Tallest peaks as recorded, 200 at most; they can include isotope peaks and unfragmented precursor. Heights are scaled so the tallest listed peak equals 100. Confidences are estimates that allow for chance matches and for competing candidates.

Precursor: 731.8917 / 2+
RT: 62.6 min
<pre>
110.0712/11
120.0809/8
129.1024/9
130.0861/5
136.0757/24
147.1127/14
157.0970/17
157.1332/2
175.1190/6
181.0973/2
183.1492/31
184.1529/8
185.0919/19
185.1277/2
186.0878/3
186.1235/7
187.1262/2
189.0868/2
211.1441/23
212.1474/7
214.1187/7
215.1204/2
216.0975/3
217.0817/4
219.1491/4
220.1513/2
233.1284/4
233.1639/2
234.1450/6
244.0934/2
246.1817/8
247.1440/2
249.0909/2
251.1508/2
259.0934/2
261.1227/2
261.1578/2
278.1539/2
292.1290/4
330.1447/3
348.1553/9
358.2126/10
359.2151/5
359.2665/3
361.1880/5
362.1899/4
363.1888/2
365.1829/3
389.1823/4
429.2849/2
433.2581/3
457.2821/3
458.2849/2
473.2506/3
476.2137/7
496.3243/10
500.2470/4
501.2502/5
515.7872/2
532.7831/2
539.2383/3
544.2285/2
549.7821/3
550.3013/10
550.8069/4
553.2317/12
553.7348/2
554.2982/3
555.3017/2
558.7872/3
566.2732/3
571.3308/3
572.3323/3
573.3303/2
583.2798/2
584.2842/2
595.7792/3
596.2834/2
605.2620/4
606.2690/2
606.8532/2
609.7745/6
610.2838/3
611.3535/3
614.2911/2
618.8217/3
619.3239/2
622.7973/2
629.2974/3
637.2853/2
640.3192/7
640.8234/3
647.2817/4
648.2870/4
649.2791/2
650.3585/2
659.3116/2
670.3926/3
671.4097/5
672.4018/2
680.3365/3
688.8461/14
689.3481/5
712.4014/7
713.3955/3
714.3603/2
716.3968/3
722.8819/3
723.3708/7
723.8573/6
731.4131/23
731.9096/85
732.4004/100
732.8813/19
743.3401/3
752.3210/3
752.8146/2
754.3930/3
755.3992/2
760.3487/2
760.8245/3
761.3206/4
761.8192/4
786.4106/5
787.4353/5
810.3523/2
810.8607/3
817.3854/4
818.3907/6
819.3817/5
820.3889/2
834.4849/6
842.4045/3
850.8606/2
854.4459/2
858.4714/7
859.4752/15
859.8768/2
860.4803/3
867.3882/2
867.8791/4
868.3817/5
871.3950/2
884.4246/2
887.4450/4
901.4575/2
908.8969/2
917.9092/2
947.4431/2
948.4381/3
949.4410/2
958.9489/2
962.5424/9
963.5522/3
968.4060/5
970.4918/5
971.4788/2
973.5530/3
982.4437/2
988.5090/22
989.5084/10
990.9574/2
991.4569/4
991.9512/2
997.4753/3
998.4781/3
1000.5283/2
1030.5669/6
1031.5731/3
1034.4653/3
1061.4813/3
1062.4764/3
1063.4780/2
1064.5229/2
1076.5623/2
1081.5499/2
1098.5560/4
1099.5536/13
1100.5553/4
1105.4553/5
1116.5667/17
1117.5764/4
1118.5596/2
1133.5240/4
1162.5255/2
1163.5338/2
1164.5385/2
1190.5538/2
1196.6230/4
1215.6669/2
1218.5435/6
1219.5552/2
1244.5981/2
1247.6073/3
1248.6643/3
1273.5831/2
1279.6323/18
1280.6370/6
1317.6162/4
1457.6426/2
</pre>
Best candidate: SPYQKFTDHLVK
Chance of being right: 99%
Modified residues: none; Formula: C68H103N17O19; Theoretical neutral mass: 1461.7616 Da; Precursor mass error: +4.9 ppm; Backbone bonds with an ion: 10 of 11; Protein match: RCG27889 (rCG_27889, A6IE69); Organism: Rattus norvegicus; Residues the ladder does not order: S1-P2
Peak identities: y1 at 147.1127, y2 at 246.1817, y3 at 359.2665, y4 at 496.3243, y5 at 611.3535, y6 at 712.4014, y7 at 859.4752, b2 at 185.0919, b3 at 348.1553, b4 at 476.2137, y1-H2O at 129.1024, y1-NH3 at 130.0861, b3-H2O at 330.1447, a2 at 157.0970, parent-H2O^2 at 722.8819, parent-NH3^2 at 723.3708, PYQ internal at 389.1823, Imm-H at 110.0712, Imm-F at 120.0809, Imm-Y at 136.0757, y7 13C at 860.4803
Likely interfering peptide: SEEEMAAEAEVLR (2+), giving y1 at 175.1190, b2 at 217.0817, y6 at 716.3968, y7 at 787.4353, y8 at 858.4714, y9 at 989.5084, y10 at 1118.5596

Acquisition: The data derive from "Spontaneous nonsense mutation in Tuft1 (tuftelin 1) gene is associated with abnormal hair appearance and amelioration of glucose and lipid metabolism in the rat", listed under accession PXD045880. The sample analysed here came from Rattus norvegicus. The sample: strain: BXH6 recombinant inbred; material: liver; genotype: wild type. The proteins were cleaved with trypsin. Instrument and fragmentation method: Orbitrap Exploris 480, HCD.